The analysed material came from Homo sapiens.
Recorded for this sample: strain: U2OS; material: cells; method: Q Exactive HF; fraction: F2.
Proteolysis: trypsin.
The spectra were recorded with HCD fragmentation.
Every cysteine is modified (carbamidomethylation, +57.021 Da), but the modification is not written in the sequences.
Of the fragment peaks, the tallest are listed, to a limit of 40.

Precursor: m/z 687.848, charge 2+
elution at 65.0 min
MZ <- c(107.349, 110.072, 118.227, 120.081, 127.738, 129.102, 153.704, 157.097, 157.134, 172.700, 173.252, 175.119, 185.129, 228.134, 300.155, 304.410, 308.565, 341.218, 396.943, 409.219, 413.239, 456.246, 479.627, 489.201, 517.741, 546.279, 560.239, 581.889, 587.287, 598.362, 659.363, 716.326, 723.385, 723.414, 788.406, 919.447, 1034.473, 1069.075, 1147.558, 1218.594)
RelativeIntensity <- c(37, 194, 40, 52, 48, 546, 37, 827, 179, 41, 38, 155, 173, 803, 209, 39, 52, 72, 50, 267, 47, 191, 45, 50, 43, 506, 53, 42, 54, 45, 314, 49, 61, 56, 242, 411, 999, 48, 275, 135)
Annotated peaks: y1 +R = 175.12, y3 +AY = 409.22, y4 +H = 546.28, y5 +I = 659.36, y6 +E = 788.41, y7 +M = 919.45, y8 +D = 1034.47, y8++ = 517.74, y9 +L = 1147.56, y10 +A = 1218.59, b1 +(carb)-L = 157.10, b2 +A = 228.13, b3 +L = 341.22, b4 +D = 456.25, b5 +M = 587.29, b6 +E = 716.33, a1 = 129.10, internal AL-CO = 157.13, internal AL = 185.13, internal ALD = 300.16, internal LDME = 489.20, immonium H = 110.07
Match: (carb)-LALDMEIHAYR, high
Molecular formula: C60H95N17O18S | Theoretical neutral mass: 1373.6762 Da | Bond coverage: 9 of 10 | From protein: Prelamin-A/C (LMNA, P02545) | Residues: 367-377 | Residues the ladder does not order: A9-Y10